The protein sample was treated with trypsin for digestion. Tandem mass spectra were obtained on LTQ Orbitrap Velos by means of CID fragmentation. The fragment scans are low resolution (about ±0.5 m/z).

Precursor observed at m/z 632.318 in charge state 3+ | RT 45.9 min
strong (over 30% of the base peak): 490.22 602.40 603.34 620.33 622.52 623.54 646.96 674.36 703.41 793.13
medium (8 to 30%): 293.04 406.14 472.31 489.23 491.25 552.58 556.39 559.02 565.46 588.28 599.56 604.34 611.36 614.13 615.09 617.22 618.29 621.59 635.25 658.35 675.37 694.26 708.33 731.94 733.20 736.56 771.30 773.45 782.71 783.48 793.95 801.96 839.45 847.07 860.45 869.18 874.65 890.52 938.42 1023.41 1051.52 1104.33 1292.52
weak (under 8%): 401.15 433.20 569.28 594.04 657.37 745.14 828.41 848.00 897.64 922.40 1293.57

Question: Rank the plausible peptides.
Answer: YELTQPSSESVALGNTAK
Assignment confidence: near certain

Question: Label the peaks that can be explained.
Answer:
- b2+, 293.04
- b3+, 406.14
- y4+, 433.20
- b4-H2O+, 489.23
- y5+, 490.22
- y5+ iso1, 491.25
- b11-H2O++, 602.40
- y6+, 603.34
- y6+ iso1, 604.34
- b11++, 611.36
- b5-H2O+, 617.22
- b5+, 635.25
- b12++, 646.96
- y7-NH3+, 657.37
- y7+, 674.36
- y7+ iso1, 675.37
- b13++, 703.41
- b14++, 731.94
- y8+, 773.45
- y16++, 801.96
- b16++, 839.45
- y9+, 860.45
- b12+, 1292.52
- b12+ iso1, 1293.57

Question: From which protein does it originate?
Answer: Ig-like domain-containing protein (A0A8D0UM07), residues 21 to 38 (other genes whose proteins hold it: 7).

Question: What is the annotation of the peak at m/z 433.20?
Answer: The signal at m/z 433.20 corresponds to y4+, namely the last 4 residues (NTAK), charge 1+.